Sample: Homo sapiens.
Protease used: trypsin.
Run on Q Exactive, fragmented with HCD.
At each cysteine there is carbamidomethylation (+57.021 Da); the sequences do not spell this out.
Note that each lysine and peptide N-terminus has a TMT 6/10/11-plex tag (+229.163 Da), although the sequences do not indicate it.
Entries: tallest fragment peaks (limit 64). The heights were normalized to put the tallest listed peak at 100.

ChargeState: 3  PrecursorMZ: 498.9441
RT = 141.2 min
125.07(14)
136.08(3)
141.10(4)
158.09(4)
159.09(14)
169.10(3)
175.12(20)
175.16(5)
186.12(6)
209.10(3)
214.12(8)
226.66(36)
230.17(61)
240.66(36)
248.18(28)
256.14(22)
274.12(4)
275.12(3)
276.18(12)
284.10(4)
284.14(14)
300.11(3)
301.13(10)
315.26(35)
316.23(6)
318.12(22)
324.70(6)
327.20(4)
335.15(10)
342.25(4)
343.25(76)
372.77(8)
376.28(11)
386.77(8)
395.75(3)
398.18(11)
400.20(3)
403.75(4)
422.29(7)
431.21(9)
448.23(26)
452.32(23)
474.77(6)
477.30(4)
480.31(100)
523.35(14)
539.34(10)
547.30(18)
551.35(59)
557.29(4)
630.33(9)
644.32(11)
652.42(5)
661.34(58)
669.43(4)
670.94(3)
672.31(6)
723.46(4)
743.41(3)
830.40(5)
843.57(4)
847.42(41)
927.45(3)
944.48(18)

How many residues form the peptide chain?
Residue count: 10.

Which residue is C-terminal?
Arginine (R).

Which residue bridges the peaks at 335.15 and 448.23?
Spacing 113.08 -> leucine or isoleucine (L/I), residue mass 113.08.

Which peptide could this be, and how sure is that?
- IHAPWNVLCR (confidence 0.99)

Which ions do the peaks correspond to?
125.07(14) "?"
136.08(3) "?"
141.10(4) "internal AP-CO"
158.09(4) "y1-NH3"
159.09(14) "imm W"
169.10(3) "internal AP"
175.12(20) "y1"
175.16(5) "?"
186.12(6) "internal NV-CO"
209.10(3) "internal HA"
214.12(8) "internal NV"
226.66(36) "?"
230.17(61) "whole tag"
240.66(36) "b2++"
248.18(28) "?"
256.14(22) "internal PW-CO"
274.12(4) "internal LC"
275.12(3) "?"
276.18(12) "b3++"
284.10(4) "?"
284.14(14) "internal PW"
300.11(3) "?"
301.13(10) "internal WN"
315.26(35) "a1"
316.23(6) "?"
318.12(22) "y2-NH3"
324.70(6) "b4++"
327.20(4) "internal NVL"
335.15(10) "y2"
342.25(4) "?"
343.25(76) "b1"
372.77(8) "?"
376.28(11) "?"
386.77(8) "?"
395.75(3) "?"
398.18(11) "internal PWN"
400.20(3) "internal WNV"
403.75(4) "?"
422.29(7) "?"
431.21(9) "y3-NH3"
448.23(26) "y3"
452.32(23) "a2"
474.77(6) "b6++"
477.30(4) "?"
480.31(100) "b2"
523.35(14) "a3"
539.34(10) "?"
547.30(18) "y4"
551.35(59) "b3"
557.29(4) "?"
630.33(9) "?"
644.32(11) "y5-NH3"
652.42(5) "?"
661.34(58) "y5"
669.43(4) "?"
670.94(3) "?"
672.31(6) "?"
723.46(4) "?"
743.41(3) "?"
830.40(5) "y6-NH3"
843.57(4) "?"
847.42(41) "y6"
927.45(3) "y7-NH3"
944.48(18) "y7"

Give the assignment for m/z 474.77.
The ion b6++ gives the peak at m/z 474.77; it corresponds to the first 6 residues (IHAPWN), charge 2+.

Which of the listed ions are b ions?
b1, b2, b3, b4 and b6.